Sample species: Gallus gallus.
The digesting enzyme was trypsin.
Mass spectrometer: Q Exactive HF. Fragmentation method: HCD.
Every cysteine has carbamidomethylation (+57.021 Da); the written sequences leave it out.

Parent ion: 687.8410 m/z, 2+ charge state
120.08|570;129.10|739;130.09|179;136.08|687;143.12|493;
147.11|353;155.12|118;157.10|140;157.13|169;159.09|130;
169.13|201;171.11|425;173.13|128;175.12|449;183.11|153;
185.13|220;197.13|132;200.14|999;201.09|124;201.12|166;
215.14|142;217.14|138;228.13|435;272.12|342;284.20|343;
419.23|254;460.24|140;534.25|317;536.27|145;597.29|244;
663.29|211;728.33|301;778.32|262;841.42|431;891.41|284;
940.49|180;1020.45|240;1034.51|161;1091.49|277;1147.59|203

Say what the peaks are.
175.12 y1
597.29 y5
728.33 y6
841.42 y7
940.49 y8
157.10 b2
272.12 b3
534.25 b5
129.10 a2
136.08 immonium Y

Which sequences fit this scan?
GVDYVIMGMPHR - 90%